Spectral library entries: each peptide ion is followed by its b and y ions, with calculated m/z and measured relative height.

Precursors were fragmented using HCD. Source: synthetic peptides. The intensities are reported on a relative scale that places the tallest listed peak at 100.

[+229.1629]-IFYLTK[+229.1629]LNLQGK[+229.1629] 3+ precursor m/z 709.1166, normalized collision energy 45
-----
343.254|100 b1
376.276|29 y1
433.297|61 y2
490.323|86 b2
561.356|36 y3
612.891|15 b6^2
629.916|3 y7^2
653.386|66 b3
669.433|3 b7^2
674.440|31 y4
680.440|4 y8^2
726.455|15 b8^2
736.982|3 y9^2
766.470|37 b4
788.483|30 y5
867.518|19 b5
892.048|3 y11^2
901.567|26 y6
1258.825|3 y7
-----

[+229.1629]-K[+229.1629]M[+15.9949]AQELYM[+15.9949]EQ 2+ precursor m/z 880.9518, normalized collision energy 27
-----
147.076|4 y1
276.119|6 y2
423.154|21 y3
531.805|11 b5^2
586.218|12 y4
587.428|5 b1
588.347|21 b6^2
669.878|36 b7^2
699.302|4 y5
734.464|2 b2
743.396|50 b8^2
805.501|3 b3
807.917|100 b9^2
933.559|4 b4
956.403|1 y7
1062.602|7 b5
1175.686|10 b6
1338.749|8 b7
1485.785|2 b8
-----

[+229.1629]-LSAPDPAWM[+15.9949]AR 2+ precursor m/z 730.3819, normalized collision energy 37
-----
175.119|13 y1
246.156|5 y2
343.254|25 b1
430.286|25 b2
501.323|30 b3
713.403|100 b5
747.361|25 y6
881.493|17 b7
959.440|2 y8
1067.572|3 b8
1117.510|2 y10
-----

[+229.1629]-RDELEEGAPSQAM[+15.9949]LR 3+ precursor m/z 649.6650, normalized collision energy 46
-----
175.119|70 y1
193.639|11 b1^2
251.153|71 b2^2
288.203|27 y2
315.674|100 b3^2
372.216|16 b4^2
386.271|14 b1
409.713|2 y7^2
436.737|64 b5^2
506.276|7 y4
529.769|90 b7^2
538.264|1 y10^2
565.288|47 b8^2
613.814|8 b9^2
630.341|28 b3
634.334|7 y5
721.366|22 y6
743.425|11 b4
756.878|2 b12^2
818.419|6 y7
872.468|25 b5
1001.510|20 b6
1058.532|33 b7
1129.569|19 b8
1313.653|2 b10
-----

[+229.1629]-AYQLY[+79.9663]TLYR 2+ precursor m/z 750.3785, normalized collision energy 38
-----
175.119|100 y1
301.207|75 b1
338.182|40 y2
451.266|12 y3
464.271|45 b2
552.314|13 y4
592.329|64 b3
705.413|64 b4
795.344|10 y5
908.428|20 y6
948.443|28 b5
1036.486|3 y7
1049.491|26 b6
1162.575|18 b7
1199.550|32 y8
-----

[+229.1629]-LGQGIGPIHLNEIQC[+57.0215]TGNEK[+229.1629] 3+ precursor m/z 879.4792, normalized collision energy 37
-----
343.254|14 b1
376.276|42 y1
400.276|7 b2
505.318|18 y2
528.334|14 b3
551.832|93 b9^2
585.356|29 b4
608.374|26 b10^2
619.361|11 y3
665.396|46 b11^2
676.383|39 y4
698.440|47 b5
729.917|63 b12^2
755.461|75 b6
777.430|36 y5
786.459|13 b13^2
836.420|4 y12^2
850.488|8 b14^2
852.514|13 b7
930.504|1 b15^2
937.461|33 y6
965.598|100 b8
969.999|2 y15^2
1065.520|38 y7
1102.657|12 b9
1131.081|1 b19^2
1147.592|2 y19^2
1178.604|17 y8
1215.741|3 b10
1307.646|7 y9
1329.784|2 b11
1421.689|16 y10
1458.827|3 b12
1534.773|6 y11
1671.832|2 y12
-----

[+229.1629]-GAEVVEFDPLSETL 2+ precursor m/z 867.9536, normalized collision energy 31
-----
132.102|3 y1
233.150|16 y2
358.229|1 b2
362.192|1 y3
449.224|2 y4
487.271|10 b3
586.340|24 b4
659.361|8 y6
685.408|32 b5
774.388|2 y7
814.451|35 b6
961.519|21 b7
1076.546|100 b8
1173.599|2 b9
1286.683|13 b10
1373.715|2 b11
1502.758|1 b12
-----

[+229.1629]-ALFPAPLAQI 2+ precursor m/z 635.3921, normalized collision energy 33
-----
132.102|1 y1
260.160|11 y2
301.207|3 b1
331.198|5 y3
414.291|7 b2
541.334|10 y5
561.360|39 b3
658.413|4 b4
729.450|100 b5
939.586|14 b7
1010.624|14 b8
-----

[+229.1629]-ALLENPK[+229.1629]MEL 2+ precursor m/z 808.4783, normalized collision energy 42
-----
301.207|100 b1
414.291|86 b2
527.375|50 b3
612.889|17 b7^2
656.418|57 b4
678.410|5 b8^2
742.931|9 b9^2
749.443|6 y4
770.461|42 b5
846.496|59 y5
867.514|4 b6
960.539|14 y6
1089.581|10 y7
1202.665|6 y8
1315.749|3 y9
-----

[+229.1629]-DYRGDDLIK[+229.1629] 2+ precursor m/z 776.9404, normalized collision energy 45
-----
345.197|100 b1
376.276|95 y1
418.709|5 b5^2
476.222|14 b6^2
489.360|29 y2
508.260|21 b2
523.314|2 y7^2
532.764|1 b7^2
602.444|41 y3
604.845|25 y8^2
664.362|13 b3
717.471|17 y4
721.383|8 b4
832.498|3 y5
836.410|34 b5
889.519|17 y6
951.437|60 b6
1064.521|5 b7
1177.605|3 b8
1208.684|5 y8
-----

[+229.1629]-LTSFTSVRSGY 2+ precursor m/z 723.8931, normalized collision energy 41
-----
182.081|43 y1
239.103|24 y2
326.135|11 y3
343.254|100 b1
444.302|52 b2
482.236|28 y4
531.334|100 b3
561.329|26 b8^2
581.304|22 y5
604.845|3 b9^2
633.356|15 b10^2
668.336|28 y6
678.402|93 b4
769.384|24 y7
779.450|77 b5
866.482|81 b6
916.452|24 y8
965.551|19 b7
1003.484|44 y9
1104.532|74 y10
-----

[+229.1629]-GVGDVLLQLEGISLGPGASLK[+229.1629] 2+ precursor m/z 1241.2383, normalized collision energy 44
-----
287.192|13 b1
376.276|20 y1
386.260|9 b2
443.282|5 b3
489.360|8 y2
558.308|100 b4
576.392|10 y3
647.429|3 y4
657.377|37 b5
704.450|2 y5
770.461|37 b6
801.503|12 y6
858.525|15 y7
883.545|18 b7
971.609|3 y8
1011.604|14 b8
1058.641|4 y9
1124.688|3 b9
1228.746|2 y11
1253.730|2 b10
1310.752|3 b11
-----

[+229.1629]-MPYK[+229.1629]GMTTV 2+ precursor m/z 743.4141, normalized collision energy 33
-----
219.134|4 y2
361.211|100 b1
458.263|3 b2
489.796|19 b4^2
518.307|9 b5^2
563.312|21 y8^2
583.827|32 b6^2
621.327|5 b3
634.351|42 b7^2
684.875|34 b8^2
865.501|8 y6
978.585|1 b4
1028.565|4 y7
1125.618|88 y8
1166.647|1 b6
-----